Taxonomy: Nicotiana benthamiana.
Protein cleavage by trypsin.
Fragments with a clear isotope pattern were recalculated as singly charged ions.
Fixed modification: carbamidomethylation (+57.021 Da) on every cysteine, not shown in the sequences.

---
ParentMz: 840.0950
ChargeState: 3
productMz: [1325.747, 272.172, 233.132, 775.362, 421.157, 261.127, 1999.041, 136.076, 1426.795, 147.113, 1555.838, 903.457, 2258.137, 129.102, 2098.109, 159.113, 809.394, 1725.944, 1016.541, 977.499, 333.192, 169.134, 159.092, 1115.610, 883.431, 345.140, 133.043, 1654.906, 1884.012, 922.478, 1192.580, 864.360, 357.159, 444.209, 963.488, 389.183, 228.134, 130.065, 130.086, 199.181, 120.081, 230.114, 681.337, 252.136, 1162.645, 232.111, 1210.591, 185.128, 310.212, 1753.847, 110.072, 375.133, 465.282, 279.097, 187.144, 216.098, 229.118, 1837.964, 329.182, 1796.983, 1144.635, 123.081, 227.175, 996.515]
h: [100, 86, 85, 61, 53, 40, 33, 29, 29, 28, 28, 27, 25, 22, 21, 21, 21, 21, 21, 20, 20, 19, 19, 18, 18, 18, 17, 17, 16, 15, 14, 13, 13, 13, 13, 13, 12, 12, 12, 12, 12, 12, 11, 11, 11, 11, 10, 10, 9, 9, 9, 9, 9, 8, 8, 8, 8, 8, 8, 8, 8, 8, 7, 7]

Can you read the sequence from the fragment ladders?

Since the precursor at m/z 840.0950 has charge 3+, its neutral mass is 2517.263 Da.

Start at 19.018 (water plus a proton) and follow the y series from the C-terminus:
y1 147.113: +128.095 = K
y2 333.192: +186.079 = W
y? 775.362: +442.170 = a gap, left open
y? 903.457: +128.095 = K
y? 1016.541: +113.084 = L/I
y? 1115.610: +99.069 = V
y? 1325.747: +210.137 = a mass that would fit L/I + P
y? 1426.795: +101.048 = T
y? 1555.838: +129.043 = E
y? 1654.906: +99.068 = V
y? 1725.944: +71.038 = A
y? 1796.983: +71.039 = A
y? 1884.012: +87.029 = S
y? 1999.041: +115.029 = D
y? 2098.109: +99.068 = V
y? 2258.137: +160.028 = C(+57.02)
Between the last y ion and the whole peptide (MH+): 260.13 = a mass that would fit F + L/I, or L/I + M(+15.99), or P + Y

Reading from the N-terminal end, the b series starts at a proton (1.007):
b2 261.127: +260.120 = a mass that would fit L/I + M(+15.99), or P + Y
b3 421.157: +160.030 = C(+57.02)
b? 864.360: +443.203 = a gap, left open

These steps get as far as [260.120]CVDSAAVET[210.137]VLK[442.170]WK, leaving the gaps open. L stands for leucine or isoleucine, which have the same mass.

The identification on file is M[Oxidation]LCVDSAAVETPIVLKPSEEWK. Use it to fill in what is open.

260.120 Da is M[Oxidation]L, whose residues add up to 260.119.
210.137 Da is PI, whose residues add up to 210.137.
442.170 Da is PSEE, whose residues add up to 442.170.
Total: 2517.249 Da calculated, 2517.263 Da from the precursor.

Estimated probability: 90%
Labelled peaks: y1-H2O (129.102) | y1-NH3 (130.086) | imm(C(cam)) (133.043) | y1 (147.113) | imm(W) (159.092) | int VE (229.118) | int SAA (230.114) | a2 (233.132) | b2 (261.127) | int PIV (310.212) | int SAAV (329.182) | y2 (333.192) | int DSAA (345.140) | b3-CH4SO (357.159) | int CVD (375.133) | b3 (421.157) | y6 (775.362) | b8 (864.360) | y7 (903.457) | y8 (1016.541) | y9 (1115.610) | y11 (1325.747) | y12 (1426.795) | y13 (1555.838) | y14 (1654.906) | y15 (1725.944) | y16 (1796.983) | y17 (1884.012) | y18 (1999.041) | y19 (2098.109) | y20 (2258.137)